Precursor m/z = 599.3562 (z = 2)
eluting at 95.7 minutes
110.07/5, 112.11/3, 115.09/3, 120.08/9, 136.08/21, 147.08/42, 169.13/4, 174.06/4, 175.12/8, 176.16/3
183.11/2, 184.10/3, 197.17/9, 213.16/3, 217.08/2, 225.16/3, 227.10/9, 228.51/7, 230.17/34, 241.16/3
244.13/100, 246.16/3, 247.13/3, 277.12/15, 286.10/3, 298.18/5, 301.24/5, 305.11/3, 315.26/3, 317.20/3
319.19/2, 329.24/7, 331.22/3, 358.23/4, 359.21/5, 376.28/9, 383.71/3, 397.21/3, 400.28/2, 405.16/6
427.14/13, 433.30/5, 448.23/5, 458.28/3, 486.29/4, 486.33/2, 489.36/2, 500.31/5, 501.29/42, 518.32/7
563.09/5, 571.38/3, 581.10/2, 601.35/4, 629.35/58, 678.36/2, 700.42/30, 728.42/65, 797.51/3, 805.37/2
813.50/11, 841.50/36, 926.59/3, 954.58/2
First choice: [TMT6plex]-VGDQVLIPQ (confidence 99%)
Calculated monoisotopic mass: 1196.6968 Da
Precursor error: +0.9 ppm
Matched intensity: 66%
Peptide ends: one end was not made by the enzyme
Stretches of unproven order: G2-D3
Peak assignments: y1 (147.08), int(VL) (213.16), y2-NH3 (227.10), whole tag (230.17), y2 (244.13), a1 (301.24), b1 (329.24), b3 (501.29), a4 (601.35), b4 (629.35), a5 (700.42), b5 (728.42), a6 (813.50), b6 (841.50), a7 (926.59), b7 (954.58)

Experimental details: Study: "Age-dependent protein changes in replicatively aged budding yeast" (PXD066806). Organism(s): Saccharomyces cerevisiae. The sample: strain: BY4743 (diploid); material: isolated nuclei. Digest: trypsin. Measurements were performed with Q Exactive as the instrument.